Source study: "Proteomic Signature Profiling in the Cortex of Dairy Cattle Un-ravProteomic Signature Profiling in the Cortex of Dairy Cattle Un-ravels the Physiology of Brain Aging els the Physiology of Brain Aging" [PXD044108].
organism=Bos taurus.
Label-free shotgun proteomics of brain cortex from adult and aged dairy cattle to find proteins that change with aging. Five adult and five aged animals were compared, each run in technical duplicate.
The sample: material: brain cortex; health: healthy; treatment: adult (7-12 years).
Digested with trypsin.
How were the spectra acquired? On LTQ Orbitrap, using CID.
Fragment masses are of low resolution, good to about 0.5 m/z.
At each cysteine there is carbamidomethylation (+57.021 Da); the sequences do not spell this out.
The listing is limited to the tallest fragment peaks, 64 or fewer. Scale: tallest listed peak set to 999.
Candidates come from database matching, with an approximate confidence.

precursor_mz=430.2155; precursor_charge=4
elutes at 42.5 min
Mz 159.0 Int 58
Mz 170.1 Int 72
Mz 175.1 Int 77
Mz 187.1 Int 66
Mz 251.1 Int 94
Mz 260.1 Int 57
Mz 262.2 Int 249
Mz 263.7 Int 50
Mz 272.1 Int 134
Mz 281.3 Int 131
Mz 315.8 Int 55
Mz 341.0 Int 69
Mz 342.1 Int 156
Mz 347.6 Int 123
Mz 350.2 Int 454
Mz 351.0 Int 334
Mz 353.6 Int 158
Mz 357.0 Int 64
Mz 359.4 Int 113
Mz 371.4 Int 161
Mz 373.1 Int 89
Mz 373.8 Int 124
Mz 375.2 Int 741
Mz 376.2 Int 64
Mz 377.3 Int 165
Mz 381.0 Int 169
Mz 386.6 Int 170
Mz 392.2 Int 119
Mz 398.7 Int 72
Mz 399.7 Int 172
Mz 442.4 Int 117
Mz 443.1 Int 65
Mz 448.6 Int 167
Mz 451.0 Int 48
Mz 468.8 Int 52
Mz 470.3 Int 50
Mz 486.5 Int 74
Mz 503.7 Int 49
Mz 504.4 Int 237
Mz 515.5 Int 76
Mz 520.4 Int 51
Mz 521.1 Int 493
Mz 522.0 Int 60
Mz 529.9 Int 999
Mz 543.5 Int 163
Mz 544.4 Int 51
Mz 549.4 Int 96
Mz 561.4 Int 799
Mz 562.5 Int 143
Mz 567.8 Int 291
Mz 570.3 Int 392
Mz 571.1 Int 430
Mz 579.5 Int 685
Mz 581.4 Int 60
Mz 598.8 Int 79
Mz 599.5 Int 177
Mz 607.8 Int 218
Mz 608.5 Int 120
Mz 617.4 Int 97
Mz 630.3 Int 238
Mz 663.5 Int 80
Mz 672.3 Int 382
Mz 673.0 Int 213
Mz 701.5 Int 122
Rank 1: QEKGGSRGEEVGELSR (90%)
Modifications: none
Calculated mass: 1716.8391 Da
Error: -3.6 ppm
Share of listed intensity explained: 45%
Backbone bonds with an ion: 6 of 15
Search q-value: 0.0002
From protein: 2',3'-cyclic-nucleotide 3'-phosphodiesterase (CNP, P06623)
Species: Bos taurus
Neutral mass: 1716.833 Da
Stretches of unproven order: Q1-E10
Peak identities: 175.1 = y1, 262.2 = y2, 281.3 = y5++, 375.2 = y3, 376.2 = y3 isotope, 504.4 = y4, 529.9 = b10++, 543.5 = y5-H2O, 561.4 = y5, 562.5 = y5 isotope, 570.3 = b6-NH3 or b11-H2O++, 579.5 = b11++, 607.8 = b12++, 663.5 = b13-H2O++, 672.3 = b13++